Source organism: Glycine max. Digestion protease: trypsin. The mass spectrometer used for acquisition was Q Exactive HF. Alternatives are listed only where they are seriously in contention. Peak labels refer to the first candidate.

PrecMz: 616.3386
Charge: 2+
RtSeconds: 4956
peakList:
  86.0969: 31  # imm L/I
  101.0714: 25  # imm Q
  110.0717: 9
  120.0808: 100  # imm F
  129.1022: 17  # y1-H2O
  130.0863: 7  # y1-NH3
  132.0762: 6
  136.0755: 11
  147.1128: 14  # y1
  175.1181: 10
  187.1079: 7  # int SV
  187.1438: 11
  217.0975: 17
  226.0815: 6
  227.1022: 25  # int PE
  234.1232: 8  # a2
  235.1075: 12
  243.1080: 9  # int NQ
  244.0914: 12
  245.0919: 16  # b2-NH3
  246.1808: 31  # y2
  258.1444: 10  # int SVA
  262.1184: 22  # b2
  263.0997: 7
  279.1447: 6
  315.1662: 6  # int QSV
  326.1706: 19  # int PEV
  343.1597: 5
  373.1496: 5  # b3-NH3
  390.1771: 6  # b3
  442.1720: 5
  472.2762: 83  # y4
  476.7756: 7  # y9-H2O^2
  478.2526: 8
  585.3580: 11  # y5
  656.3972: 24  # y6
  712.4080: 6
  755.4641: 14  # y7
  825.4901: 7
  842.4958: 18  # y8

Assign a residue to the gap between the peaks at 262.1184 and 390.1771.
Peak-to-peak difference 128.0587; matches glutamine (Q), residue mass 128.0586.

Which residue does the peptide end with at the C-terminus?
Lysine, i.e. K.

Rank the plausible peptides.
FNQSVALPEVK
Conf.: firm, 99%

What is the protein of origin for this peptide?
Enoyl reductase (ER) domain-containing protein (GLYMA_16G073600, I1MLW9), residues 27 to 37; number of other genes with the same peptide: 1.

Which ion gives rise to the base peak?
m/z 120.0808: imm F, the immonium ion of phenylalanine.

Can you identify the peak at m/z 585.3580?
The ion at m/z 585.3580 is y5, corresponding to the last 5 residues (LPEVK), charge 1+.

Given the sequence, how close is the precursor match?
A theoretical m/z of 616.3377 puts the error at +1.5 ppm.